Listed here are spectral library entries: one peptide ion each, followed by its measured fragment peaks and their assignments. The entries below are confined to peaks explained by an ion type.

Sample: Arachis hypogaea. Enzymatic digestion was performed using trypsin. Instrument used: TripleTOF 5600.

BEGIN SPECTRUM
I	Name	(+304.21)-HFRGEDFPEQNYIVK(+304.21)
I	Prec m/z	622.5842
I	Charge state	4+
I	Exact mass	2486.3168
m/e|abundance|ion
110.071|0.08|imm H
136.075|0.60|imm Y
199.107|0.05|int PE-CO
227.101|0.09|int PE
243.110|0.06|int QN
245.127|0.03|int FP
349.514|0.04|b6 3+
355.162|0.06|int PEQ
442.271|0.08|b1
451.317|0.76|y1
469.200|0.06|int PEQN
550.386|0.97|y2
663.483|0.11|y3
774.370|0.11|b10 2+
826.526|0.03|y4
904.419|0.03|b12-NH3 2+
912.918|0.05|b12 2+
931.502|0.05|b5
940.571|0.03|y5
1029.513|0.03|b6-NH3
1046.530|1.00|b6
1165.594|0.06|a7
1176.584|0.05|b7-NH3
1193.602|0.55|b7
1290.643|0.06|b8
1391.689|0.05|a9
1419.688|0.32|b9
1519.748|0.06|a10
1547.773|0.23|b10
1643.789|0.07|b11-H2O
1661.801|0.52|b11
END SPECTRUM
Posterior probability: 0.99

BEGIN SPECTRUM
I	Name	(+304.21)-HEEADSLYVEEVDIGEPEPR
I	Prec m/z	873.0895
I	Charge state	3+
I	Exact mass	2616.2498
m/e|abundance|ion
110.069|0.16|imm H
136.074|0.67|imm Y
175.120|0.33|y1
229.116|0.22|int VE
255.147|0.51|y2-NH3
259.093|0.23|int EE
272.172|1.00|y2
305.211|0.13|cleaved tag
414.278|0.11|a1
442.274|0.47|b1
481.235|0.17|y4-NH3
498.268|0.79|y4
571.317|0.08|b2
684.334|0.84|y6
700.358|0.17|b3
771.394|0.14|b4
797.416|0.44|y7
886.421|0.31|b5
912.452|0.28|y8
955.433|0.69|b6-H2O
973.451|0.72|b6
1011.502|0.20|y9
1068.532|0.37|b7-H2O
1086.544|0.39|b7
1140.550|0.09|y10
1249.593|0.16|b8
1269.617|0.36|y11
1348.660|0.15|b9
END SPECTRUM
Posterior probability: 0.99